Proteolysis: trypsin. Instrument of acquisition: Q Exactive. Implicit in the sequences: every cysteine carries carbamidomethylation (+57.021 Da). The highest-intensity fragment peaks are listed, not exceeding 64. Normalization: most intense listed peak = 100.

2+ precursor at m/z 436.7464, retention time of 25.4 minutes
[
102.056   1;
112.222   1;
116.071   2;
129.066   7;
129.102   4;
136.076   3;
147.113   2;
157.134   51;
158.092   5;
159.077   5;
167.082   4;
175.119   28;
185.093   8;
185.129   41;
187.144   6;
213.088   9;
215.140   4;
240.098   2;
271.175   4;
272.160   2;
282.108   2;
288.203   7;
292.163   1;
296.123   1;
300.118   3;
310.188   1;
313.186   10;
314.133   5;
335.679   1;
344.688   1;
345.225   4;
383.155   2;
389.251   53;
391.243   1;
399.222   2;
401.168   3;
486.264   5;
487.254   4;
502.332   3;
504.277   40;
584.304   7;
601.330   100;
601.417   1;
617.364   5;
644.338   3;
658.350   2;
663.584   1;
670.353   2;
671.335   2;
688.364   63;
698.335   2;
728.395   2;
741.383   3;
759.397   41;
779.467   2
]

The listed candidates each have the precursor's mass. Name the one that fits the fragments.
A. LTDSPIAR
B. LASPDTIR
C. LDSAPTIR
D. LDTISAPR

Answer: B, LASPDTIR. b and y ions matched in the spectrum: 4 for A, 10 for B, 4 for C and 3 for D.

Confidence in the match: 99%
Annotation:
175.119 y1
288.203 y2
389.251 y3
504.277 y4
601.330 y5
688.364 y6
344.688 y6 2+
759.397 y7
185.129 b2
272.160 b3
158.092 y1-NH3
271.175 y2-NH3
486.264 y4-H2O
487.254 y4-NH3
584.304 y5-NH3
292.163 y5-H2O 2+
670.353 y6-H2O
671.335 y6-NH3
335.679 y6-H2O 2+
741.383 y7-H2O
157.134 a2
159.077 internal AS
167.082 internal SP-H2O
185.093 internal SP
187.144 internal TI-CO
213.088 internal PD
215.140 internal TI
282.108 internal SPD-H2O
296.123 internal PDT-H2O
300.118 internal SPD
314.133 internal PDT
401.168 internal SPDT